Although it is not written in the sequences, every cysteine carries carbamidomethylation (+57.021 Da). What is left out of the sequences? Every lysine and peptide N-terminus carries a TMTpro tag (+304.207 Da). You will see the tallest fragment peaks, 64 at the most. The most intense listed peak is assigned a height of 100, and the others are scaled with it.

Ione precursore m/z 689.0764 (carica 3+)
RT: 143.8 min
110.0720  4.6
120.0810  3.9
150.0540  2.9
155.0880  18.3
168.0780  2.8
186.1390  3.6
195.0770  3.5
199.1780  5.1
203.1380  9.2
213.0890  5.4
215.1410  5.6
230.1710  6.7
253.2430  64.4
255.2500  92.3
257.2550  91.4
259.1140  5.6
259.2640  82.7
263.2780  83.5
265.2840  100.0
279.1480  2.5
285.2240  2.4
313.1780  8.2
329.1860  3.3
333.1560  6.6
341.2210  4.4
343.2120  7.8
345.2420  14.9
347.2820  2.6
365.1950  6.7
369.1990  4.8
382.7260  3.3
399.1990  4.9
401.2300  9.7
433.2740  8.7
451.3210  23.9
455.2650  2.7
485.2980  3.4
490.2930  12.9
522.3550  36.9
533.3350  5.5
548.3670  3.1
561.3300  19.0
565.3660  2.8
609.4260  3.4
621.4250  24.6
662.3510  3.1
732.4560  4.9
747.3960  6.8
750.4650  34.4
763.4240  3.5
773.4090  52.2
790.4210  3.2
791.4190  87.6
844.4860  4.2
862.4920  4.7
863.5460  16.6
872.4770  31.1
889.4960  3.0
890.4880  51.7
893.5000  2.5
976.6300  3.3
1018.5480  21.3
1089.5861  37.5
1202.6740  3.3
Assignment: QGAETVQALLEVAK (confident)
Modified residues: only the fixed ones
Formula: C79[13C]14H159N19[15N]4O28
Intensity explained: 40%
Backbone bonds with an ion: 12 of 13
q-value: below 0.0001
Order taken from the database: E4-T5
Annotated peaks:
m/z 451.3210: y1
m/z 522.3550: y2
m/z 621.4250: y3
m/z 750.4650: y4
m/z 863.5460: y5
m/z 976.6300: y6
m/z 433.2740: b1
m/z 490.2930: b2
m/z 561.3300: b3
m/z 791.4190: b5
m/z 890.4880: b6
m/z 1018.5480: b7
m/z 1089.5861: b8
m/z 1202.6740: b9
m/z 732.4560: y4-H2O
m/z 773.4090: b5-H2O
m/z 872.4770: b6-H2O
m/z 533.3350: a3
m/z 763.4240: a5
m/z 862.4920: a6

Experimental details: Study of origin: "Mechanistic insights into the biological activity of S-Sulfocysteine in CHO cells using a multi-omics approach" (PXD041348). Species of origin: Cricetulus griseus. Protein digestion was performed with trypsin. Instrument for these spectra: timsTOF Pro.